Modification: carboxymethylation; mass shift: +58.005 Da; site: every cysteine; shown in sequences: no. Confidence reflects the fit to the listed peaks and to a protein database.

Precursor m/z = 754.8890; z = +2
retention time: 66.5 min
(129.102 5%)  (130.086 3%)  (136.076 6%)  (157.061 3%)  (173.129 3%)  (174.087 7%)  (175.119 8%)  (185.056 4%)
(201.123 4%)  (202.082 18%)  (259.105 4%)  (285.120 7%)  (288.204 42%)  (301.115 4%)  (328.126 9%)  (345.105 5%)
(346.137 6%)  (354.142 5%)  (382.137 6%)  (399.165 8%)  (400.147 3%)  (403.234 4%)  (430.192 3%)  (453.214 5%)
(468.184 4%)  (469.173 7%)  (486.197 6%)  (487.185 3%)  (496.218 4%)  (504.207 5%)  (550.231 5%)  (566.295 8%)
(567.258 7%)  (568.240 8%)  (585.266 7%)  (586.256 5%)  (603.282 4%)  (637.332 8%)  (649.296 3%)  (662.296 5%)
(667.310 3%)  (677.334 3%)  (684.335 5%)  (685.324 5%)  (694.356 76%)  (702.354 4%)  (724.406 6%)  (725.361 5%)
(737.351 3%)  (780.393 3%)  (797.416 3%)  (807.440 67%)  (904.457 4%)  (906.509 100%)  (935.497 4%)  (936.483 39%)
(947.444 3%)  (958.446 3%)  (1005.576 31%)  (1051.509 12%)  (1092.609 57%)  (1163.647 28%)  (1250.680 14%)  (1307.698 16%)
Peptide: NSGSASVVLGAYDLR
How sure: confident
Other candidates: n/a
Modifications: none
Chemical formula: C64H105N19O23
Precursor mass error: +0.2 ppm
Intensity explained: 74%
Bond coverage: 13 of 14
Neutral mass: 1507.763 Da
Explained peaks:
  175.119 y1
  288.204 y2
  403.234 y3
  566.295 y4
  637.332 y5
  694.356 y6
  807.440 y7
  906.509 y8
  1005.576 y9
  1092.609 y10
  1163.647 y11
  1250.680 y12
  1307.698 y13
  202.082 b2
  259.105 b3
  346.137 b4
  504.207 b6
  677.334 y6-NH3
  185.056 b2-NH3
  328.126 b4-H2O
  399.165 b5-H2O
  400.147 b5-NH3
  486.197 b6-H2O
  487.185 b6-NH3
  585.266 b7-H2O
  684.335 b8-H2O
  685.324 b8-NH3
  797.416 b9-H2O
  174.087 a2
  136.076 immonium Y

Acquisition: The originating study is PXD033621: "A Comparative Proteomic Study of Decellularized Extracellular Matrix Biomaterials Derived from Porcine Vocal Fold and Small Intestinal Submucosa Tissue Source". Sample source (organism): Sus scrofa. Recorded for this sample: material: vocal fold; treatment: decellularized. The protease here was trypsin. Spectra were acquired on Orbitrap Fusion.